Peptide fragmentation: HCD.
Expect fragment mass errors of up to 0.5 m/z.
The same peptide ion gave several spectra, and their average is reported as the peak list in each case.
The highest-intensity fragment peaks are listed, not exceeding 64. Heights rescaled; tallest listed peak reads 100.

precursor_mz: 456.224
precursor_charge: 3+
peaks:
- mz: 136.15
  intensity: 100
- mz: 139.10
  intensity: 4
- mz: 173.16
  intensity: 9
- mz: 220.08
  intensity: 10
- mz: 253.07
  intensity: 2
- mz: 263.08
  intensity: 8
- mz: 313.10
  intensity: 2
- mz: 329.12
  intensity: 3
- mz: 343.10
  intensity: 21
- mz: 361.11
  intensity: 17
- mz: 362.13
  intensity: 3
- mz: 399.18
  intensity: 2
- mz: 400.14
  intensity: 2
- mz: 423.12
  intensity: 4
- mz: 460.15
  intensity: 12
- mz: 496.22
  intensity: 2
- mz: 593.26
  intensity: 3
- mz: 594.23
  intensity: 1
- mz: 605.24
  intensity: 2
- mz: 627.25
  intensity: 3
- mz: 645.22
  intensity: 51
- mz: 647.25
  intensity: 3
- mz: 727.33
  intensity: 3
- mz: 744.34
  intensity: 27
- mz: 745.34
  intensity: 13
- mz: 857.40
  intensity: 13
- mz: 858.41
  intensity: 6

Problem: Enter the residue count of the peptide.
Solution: Residue count: 11.

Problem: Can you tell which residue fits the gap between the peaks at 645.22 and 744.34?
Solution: That is a gap of 99.12, so it matches valine (V) (residue mass 99.07).

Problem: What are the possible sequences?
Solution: YVC(+57.02)SLVADFHR [near certain]

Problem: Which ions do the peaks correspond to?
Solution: 136.15 [imm Y], 263.08 [b2], 423.12 [b3], 593.26 [y10-H2O^2], 605.24 [b5-H2O], 627.25 [y5-H2O], 645.22 [y5], 727.33 [y6-NH3], 744.34 [y6], 745.34 [y6 13C], 857.40 [y7], 858.41 [y7 13C]

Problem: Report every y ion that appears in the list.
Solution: y5, y6 and y7.

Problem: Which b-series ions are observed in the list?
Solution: b2 and b3.

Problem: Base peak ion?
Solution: The peak at m/z 136.15 belongs to imm Y, i.e. the immonium ion of tyrosine.

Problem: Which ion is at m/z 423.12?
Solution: m/z 423.12 is labelled b3, which refers to the first 3 residues (YVC), charge 1+.